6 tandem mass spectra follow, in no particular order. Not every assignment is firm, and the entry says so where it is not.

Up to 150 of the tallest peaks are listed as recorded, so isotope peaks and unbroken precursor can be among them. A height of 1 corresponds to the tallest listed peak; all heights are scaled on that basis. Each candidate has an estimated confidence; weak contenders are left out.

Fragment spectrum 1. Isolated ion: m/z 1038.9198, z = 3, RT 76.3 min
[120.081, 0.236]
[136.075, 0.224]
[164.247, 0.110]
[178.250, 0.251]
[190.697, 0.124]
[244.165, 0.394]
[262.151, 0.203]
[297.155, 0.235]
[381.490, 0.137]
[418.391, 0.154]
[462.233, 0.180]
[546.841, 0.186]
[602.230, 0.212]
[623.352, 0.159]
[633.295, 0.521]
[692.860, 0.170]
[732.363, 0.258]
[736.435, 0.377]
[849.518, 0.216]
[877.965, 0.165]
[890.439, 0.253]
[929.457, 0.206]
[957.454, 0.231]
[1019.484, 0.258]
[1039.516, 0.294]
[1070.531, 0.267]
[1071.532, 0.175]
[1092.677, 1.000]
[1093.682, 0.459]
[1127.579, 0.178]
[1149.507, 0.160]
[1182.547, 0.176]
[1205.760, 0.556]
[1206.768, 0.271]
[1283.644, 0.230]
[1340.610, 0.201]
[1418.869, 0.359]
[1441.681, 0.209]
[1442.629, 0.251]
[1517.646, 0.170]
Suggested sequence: N(deam)DEELNKLLGGVTIAQGGVLPNIQAVLLPK - fair, 70% / NDEELN(deam)KLLGGVTIAQGGVLPNIQAVLLPK - speculative, 10%
The doubt is over which residue is modified.
Marked peaks (best match):
ion	m/z
y2	244.165
y10 2+	546.841
b5	602.230
internal PNIQAV	623.352
a8	929.457
b8	957.454
b9	1070.531
b9 M+1	1071.532
y10	1092.677
y10 M+1	1093.682
y11	1205.760
y11 M+1	1206.768
b12	1283.644
y14	1418.869

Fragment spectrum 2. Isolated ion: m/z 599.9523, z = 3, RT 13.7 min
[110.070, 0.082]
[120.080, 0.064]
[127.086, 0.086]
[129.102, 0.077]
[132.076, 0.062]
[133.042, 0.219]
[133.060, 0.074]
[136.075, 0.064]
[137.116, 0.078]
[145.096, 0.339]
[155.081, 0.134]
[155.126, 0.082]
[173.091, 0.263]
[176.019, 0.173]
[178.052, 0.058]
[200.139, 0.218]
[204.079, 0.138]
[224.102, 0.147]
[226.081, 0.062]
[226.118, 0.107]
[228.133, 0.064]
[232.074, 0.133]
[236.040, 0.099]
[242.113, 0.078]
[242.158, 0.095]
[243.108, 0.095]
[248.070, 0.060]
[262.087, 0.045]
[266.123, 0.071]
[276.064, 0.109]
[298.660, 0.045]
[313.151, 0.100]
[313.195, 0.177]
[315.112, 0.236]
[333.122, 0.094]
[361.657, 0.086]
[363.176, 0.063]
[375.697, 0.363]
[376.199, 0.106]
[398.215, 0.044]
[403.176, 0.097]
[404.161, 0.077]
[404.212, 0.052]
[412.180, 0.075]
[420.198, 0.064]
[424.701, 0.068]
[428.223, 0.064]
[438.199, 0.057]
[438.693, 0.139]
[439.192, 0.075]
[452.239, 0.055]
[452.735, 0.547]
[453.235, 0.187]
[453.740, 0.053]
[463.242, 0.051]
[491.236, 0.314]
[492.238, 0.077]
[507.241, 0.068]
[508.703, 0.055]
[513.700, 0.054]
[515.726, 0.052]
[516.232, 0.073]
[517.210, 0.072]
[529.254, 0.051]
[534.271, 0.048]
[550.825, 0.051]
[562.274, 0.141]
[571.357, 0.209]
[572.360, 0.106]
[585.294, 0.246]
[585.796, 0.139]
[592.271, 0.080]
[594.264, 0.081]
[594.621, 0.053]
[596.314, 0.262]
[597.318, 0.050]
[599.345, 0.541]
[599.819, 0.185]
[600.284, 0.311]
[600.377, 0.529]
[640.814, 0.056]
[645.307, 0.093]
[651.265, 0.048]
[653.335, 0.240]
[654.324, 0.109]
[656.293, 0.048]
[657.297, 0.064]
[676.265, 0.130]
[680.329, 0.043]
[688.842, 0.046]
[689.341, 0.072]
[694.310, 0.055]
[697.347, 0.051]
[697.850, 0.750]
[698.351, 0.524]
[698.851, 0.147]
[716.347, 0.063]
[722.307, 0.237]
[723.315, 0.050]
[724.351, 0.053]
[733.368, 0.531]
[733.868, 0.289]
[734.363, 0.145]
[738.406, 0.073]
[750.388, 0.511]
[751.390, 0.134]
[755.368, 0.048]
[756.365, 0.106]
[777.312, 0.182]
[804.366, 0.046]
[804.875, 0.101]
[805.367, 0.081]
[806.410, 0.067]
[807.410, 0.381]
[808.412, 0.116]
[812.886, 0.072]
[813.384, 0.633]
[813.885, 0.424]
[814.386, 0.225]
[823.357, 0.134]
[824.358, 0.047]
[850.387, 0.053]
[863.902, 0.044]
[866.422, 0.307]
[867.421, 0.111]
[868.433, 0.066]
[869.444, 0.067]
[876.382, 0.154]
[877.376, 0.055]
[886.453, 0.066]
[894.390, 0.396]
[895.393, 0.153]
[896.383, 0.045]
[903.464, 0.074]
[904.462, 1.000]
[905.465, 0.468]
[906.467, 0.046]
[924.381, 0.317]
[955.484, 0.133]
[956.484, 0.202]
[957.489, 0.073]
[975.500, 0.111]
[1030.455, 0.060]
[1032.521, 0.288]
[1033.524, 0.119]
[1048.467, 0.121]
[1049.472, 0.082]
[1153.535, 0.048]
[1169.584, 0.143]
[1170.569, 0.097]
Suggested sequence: ATC(cam)APQHGAPGPGPADASK(+8) - firm, 99%
Marked peaks:
ion	m/z
H immonium	110.070
C(cam) immonium	133.042
y1-H2O	137.116
a2	145.096
b2-H2O	155.081
y1	155.126
b2	173.091
internal C(cam)A-CO	204.079
internal PQ	226.118
internal C(cam)A	232.074
y2	242.158
internal TC(cam)	262.087
internal QH	266.123
y6 2+	298.660
y3	313.195
b3-H2O	315.112
b3	333.122
internal PQH	363.176
y8 2+	375.697
y8 2+ M+1	376.199
b8-H2O 2+	403.176
b4	404.161
y9 2+	404.212
b8 2+	412.180
internal PQHG	420.198
y4	428.223
internal PGPAD	438.199
b9-H2O 2+	438.693
b9-H2O 2+ M+1	439.192
y10 2+	452.735
y10 2+ M+1	453.235
y10 2+ M+2	453.740
internal PQHGA	491.236
internal PQHGA M+1	492.238
b11-H2O 2+	515.726
y13 2+	585.294
y13 2+ M+1	585.796
y6	596.314
y6 M+1	597.318
y14-NH3 2+	640.814
y7	653.335
y15-H2O 2+	688.842
y15-NH3 2+	689.341
y15 2+	697.850
y15 2+ M+1	698.351
y15 2+ M+2	698.851
y16 2+	733.368
y16 2+ M+1	733.868
y8	750.388
y8 M+1	751.390
y17-NH3 2+	804.875
y9	807.410
y9 M+1	808.412
y17 2+	813.384
y17 2+ M+1	813.885
y17 2+ M+2	814.386
b8	823.357
b8 M+1	824.358
y18 2+	863.902
b9-H2O	876.382
y10-H2O	886.453
b9	894.390
b9 M+1	895.393
y10	904.462
y10 M+1	905.465
y10 M+2	906.467
y11	975.500
b11-H2O	1030.455
y12	1032.521
y12 M+1	1033.524
b11	1048.467
b11 M+1	1049.472
y13	1169.584

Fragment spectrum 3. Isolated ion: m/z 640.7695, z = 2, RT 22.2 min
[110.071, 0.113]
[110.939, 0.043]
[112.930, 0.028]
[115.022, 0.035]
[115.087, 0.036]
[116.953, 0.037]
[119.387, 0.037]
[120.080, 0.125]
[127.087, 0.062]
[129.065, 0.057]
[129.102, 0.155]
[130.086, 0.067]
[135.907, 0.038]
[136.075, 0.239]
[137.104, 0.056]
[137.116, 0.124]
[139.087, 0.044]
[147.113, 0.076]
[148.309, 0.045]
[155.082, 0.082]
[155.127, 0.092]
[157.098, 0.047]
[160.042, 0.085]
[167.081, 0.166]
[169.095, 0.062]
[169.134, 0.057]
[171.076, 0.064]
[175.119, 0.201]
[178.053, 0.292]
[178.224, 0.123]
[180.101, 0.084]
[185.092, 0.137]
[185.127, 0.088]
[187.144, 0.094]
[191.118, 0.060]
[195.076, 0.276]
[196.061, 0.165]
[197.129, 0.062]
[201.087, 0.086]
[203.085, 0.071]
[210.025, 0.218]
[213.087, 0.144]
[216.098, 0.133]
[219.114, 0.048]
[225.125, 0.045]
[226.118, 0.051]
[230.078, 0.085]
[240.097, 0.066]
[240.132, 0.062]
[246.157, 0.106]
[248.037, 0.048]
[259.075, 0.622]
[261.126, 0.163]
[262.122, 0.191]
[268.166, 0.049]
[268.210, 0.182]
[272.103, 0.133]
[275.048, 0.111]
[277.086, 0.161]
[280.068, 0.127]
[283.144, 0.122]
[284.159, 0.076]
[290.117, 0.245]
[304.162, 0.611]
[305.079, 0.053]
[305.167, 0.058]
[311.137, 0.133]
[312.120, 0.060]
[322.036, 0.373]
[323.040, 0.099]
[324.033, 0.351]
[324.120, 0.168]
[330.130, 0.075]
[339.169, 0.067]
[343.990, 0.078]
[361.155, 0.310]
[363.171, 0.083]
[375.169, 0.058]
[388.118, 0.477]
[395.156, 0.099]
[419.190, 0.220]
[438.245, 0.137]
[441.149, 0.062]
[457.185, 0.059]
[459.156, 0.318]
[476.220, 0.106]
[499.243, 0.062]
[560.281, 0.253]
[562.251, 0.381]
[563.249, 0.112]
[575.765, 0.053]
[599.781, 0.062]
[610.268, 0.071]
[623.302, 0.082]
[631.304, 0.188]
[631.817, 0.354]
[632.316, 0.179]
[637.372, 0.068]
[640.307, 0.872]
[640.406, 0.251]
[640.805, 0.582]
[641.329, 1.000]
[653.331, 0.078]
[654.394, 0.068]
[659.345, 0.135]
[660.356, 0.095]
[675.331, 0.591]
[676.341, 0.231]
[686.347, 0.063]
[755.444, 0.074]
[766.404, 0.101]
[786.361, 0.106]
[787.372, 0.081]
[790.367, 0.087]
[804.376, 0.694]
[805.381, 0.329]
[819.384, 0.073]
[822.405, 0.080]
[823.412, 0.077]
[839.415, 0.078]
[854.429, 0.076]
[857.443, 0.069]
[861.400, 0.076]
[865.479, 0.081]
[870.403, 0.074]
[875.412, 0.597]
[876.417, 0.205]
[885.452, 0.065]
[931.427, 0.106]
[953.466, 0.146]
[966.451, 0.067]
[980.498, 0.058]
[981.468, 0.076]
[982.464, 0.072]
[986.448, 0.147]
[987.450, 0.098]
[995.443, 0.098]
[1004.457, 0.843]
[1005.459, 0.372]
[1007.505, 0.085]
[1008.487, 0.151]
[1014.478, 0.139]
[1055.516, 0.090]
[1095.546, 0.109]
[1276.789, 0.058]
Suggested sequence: EM(ox)EAELE(me)DER - good, 90%
Marked peaks:
ion	m/z
y1	175.119
b2-CH4SO	213.087
b2-H2O	259.075
b2	277.086
y2	304.162
y2 M+1	305.167
internal EAE-H2O	312.120
internal EAE	330.130
b3-H2O	388.118
y3	419.190
b4-H2O	459.156
y4	562.251
y4 M+1	563.249
y5	675.331
y6-H2O	786.361
y6	804.376
y6 M+1	805.381
y7	875.412
y7 M+1	876.417
y8-H2O	986.448
y8-H2O M+1	987.450
y8	1004.457
y8 M+1	1005.459

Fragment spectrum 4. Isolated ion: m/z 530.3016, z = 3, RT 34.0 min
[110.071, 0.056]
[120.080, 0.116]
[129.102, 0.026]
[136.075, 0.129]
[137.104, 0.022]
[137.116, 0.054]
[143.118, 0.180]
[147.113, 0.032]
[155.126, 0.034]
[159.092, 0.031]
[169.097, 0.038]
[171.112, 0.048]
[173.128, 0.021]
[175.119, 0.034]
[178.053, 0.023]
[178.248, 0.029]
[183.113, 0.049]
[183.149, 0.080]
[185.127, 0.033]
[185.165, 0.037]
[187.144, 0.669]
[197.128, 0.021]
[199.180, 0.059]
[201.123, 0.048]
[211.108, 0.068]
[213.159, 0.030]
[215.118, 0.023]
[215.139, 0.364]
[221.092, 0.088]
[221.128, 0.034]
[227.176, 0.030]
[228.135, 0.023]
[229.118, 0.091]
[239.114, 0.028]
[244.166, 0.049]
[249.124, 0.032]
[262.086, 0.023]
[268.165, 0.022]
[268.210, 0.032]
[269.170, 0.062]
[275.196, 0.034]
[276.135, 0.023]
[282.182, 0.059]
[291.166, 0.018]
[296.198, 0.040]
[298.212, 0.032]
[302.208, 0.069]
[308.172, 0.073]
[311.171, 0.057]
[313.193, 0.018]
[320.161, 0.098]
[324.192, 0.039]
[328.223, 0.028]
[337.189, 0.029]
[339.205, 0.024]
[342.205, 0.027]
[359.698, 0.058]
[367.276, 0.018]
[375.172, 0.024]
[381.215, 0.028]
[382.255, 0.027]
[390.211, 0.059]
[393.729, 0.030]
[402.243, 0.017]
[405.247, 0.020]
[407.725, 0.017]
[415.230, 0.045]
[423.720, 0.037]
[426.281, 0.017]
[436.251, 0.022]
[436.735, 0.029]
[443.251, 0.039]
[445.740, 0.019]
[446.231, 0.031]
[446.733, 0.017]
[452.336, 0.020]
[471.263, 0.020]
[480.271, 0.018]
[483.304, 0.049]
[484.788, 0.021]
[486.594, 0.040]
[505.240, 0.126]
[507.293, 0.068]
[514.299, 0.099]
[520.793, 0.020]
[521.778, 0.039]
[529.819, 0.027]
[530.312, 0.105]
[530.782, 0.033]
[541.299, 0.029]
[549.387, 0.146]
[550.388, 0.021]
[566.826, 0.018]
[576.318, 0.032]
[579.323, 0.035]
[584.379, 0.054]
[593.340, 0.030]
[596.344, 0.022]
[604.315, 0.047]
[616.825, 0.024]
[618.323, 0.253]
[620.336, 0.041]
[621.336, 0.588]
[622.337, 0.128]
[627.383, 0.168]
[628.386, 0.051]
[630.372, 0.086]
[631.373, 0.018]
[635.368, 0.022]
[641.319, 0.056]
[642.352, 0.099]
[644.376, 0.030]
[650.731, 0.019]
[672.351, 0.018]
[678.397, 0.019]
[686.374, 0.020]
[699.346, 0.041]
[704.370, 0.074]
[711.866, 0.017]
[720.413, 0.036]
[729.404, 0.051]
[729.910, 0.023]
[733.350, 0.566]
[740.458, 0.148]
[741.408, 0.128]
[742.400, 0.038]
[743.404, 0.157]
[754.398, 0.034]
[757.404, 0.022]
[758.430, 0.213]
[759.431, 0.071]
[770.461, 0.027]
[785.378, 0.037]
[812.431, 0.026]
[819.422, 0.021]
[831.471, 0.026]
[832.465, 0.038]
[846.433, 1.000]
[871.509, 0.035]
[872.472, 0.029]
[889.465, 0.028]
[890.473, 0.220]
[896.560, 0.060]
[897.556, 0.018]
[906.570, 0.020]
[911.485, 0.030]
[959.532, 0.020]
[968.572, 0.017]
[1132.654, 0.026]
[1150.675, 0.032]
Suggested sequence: TR(+10)PAANPIQFTLNK(+8) - firm, 99%
Marked peaks:
ion	m/z
F immonium	120.080
y1-H2O	137.116
y1	155.126
b3 2+	183.113
b2	268.165
y2	269.170
b6 2+	311.171
b7 2+	359.698
y3	382.255
b8-NH3 2+	407.725
b4	436.251
b9-H2O 2+	471.263
b9 2+	480.271
y4	483.304
y8 2+	484.788
b5	507.293
a6	593.340
b6-NH3	604.315
b6	621.336
b6 M+1	622.337
y5	630.372
y5 M+1	631.373
y6-NH3	741.408
y6	758.430
y6 M+1	759.431
b8	831.471
y7	871.509
b9	959.532
y8	968.572

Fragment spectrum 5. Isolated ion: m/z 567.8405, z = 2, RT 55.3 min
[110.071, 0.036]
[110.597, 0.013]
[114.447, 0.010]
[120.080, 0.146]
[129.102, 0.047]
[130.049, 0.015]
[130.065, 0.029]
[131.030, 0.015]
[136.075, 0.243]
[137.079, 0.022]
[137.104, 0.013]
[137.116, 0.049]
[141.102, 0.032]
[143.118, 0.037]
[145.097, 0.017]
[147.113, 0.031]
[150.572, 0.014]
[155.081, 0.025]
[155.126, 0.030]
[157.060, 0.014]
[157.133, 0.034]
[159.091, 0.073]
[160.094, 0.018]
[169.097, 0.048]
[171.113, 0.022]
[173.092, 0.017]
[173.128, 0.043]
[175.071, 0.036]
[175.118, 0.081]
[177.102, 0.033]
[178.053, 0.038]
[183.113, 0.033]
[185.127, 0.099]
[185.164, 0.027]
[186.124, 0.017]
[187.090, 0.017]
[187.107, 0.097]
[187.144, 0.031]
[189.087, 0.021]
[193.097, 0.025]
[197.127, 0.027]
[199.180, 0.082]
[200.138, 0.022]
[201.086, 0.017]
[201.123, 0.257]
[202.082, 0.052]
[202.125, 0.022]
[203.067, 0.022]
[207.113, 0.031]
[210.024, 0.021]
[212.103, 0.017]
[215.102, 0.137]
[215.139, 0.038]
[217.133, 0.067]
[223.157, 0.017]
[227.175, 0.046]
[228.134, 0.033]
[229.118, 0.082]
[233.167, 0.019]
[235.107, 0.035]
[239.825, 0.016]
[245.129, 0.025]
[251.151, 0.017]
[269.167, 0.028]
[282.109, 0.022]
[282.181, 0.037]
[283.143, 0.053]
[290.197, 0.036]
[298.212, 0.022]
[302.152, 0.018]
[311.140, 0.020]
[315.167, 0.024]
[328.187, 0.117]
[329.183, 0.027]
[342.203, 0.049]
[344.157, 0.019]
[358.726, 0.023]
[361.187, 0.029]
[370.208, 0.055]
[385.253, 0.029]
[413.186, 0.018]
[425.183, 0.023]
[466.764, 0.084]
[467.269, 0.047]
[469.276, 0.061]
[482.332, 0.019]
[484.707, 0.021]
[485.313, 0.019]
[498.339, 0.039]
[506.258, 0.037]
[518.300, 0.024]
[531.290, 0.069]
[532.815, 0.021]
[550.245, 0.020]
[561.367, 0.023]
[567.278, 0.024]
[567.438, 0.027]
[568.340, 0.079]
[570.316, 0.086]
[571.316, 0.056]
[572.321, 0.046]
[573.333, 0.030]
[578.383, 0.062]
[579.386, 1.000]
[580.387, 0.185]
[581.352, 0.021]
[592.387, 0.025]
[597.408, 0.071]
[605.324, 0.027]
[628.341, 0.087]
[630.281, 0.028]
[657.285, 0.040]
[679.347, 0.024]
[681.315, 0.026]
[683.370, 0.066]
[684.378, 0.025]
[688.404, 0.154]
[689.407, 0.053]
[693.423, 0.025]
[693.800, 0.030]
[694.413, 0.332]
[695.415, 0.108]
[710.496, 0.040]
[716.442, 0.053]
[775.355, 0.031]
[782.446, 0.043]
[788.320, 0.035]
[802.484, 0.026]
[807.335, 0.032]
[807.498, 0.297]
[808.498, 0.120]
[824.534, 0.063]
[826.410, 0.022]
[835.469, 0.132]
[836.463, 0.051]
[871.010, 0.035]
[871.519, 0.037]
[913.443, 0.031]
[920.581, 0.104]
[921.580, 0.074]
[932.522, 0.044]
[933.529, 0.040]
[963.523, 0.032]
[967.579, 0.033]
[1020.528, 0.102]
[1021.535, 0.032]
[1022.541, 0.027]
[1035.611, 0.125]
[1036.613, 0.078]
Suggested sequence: VDILDPALLR(+10) - firm, 99%
Marked peaks:
ion	m/z
y1	185.127
a2	187.107
b2	215.102
internal PAL	282.181
y5 2+	290.197
y2	298.212
b3	328.187
internal DIL	342.203
y4	482.332
y5	579.386
y5 M+1	580.387
y6	694.413
y6 M+1	695.415
y7	807.498
y7 M+1	808.498
y8	920.581
y8 M+1	921.580
y9	1035.611
y9 M+1	1036.613

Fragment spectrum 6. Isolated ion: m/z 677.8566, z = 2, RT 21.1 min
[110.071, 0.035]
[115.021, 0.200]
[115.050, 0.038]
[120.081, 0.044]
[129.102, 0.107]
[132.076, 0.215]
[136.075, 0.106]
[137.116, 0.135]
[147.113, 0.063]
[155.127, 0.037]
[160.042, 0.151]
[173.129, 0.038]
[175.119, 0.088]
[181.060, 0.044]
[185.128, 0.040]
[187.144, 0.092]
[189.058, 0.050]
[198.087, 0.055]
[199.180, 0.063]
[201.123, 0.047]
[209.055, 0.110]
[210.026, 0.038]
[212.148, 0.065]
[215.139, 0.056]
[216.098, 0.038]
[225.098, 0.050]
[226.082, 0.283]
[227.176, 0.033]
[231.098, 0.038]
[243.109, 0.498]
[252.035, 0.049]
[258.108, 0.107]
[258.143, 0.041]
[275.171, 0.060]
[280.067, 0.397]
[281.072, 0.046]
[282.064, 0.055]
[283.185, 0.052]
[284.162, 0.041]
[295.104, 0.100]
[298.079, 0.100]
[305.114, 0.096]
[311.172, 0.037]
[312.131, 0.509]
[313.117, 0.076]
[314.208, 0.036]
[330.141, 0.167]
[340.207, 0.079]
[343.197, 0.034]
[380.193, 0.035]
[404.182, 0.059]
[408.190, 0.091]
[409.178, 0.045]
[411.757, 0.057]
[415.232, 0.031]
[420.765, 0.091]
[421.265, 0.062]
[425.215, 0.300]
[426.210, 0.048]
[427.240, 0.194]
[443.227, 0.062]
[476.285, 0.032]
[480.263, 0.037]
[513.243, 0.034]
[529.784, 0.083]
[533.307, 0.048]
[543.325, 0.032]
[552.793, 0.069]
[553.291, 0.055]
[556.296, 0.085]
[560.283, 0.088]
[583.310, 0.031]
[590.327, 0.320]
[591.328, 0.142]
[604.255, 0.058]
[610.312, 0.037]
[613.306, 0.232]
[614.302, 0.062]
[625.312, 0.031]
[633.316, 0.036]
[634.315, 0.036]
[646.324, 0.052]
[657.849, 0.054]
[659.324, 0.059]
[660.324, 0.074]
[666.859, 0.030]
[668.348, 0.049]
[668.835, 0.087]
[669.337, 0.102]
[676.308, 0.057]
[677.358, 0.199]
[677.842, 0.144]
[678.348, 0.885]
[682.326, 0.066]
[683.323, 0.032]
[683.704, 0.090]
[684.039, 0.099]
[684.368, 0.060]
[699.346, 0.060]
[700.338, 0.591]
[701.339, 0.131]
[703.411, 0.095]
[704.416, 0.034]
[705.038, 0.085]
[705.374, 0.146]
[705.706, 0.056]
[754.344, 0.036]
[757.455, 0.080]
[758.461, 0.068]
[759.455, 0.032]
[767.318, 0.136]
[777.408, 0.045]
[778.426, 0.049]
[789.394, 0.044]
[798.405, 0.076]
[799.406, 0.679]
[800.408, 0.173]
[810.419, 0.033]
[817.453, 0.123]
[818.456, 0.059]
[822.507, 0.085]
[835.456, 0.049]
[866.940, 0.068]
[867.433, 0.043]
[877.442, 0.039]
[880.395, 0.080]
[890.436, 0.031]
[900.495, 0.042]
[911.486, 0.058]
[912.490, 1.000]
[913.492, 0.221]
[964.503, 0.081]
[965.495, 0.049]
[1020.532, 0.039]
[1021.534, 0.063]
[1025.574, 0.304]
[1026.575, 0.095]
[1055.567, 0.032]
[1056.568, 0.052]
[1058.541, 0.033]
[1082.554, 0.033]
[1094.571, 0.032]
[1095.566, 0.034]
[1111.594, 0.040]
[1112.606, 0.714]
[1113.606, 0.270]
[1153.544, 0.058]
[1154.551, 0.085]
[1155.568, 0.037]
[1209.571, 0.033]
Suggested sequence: NQSIIVSGESGAGK(+8) - firm, 99%
Marked peaks:
ion	m/z
y1-H2O	137.116
y1	155.127
internal SI-CO	173.129
internal QS-H2O	198.087
internal II-CO	199.180
internal SI	201.123
y2	212.148
internal QS	216.098
b2-H2O	225.098
b2-NH3	226.082
internal II	227.176
b2	243.109
y3	283.185
b3-H2O	312.131
b3-NH3	313.117
internal SII	314.208
b3	330.141
y4	340.207
a4	415.232
b4-H2O	425.215
y5	427.240
b4	443.227
y7	613.306
p-NH3 2+	669.337
y8-H2O	682.326
y8-H2O M+1	683.323
y8	700.338
y8 M+1	701.339
y9	799.406
y9 M+1	800.408
y10	912.490
y10 M+1	913.492
y11	1025.574
y11 M+1	1026.575
y12	1112.606
y12 M+1	1113.606

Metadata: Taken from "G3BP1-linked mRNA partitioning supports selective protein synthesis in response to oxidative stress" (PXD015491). Organism(s): Homo sapiens. The study asks how the stress granule nucleator G3BP1 partitions mRNAs and proteins under arsenite-induced oxidative stress in prostate cancer PC-3 cells. For proteomics, APEX proximity labelling compared heavy SILAC cells expressing APEX-G3BP1 with light SILAC cells expressing empty APEX vector, with or without arsenite. Biotinylated proteins were pulled down with streptavidin and the light and heavy samples were mixed per run. The protease used was trypsin. The mass spectrometer used was Orbitrap Fusion Lumos, with HCD as the fragmentation method.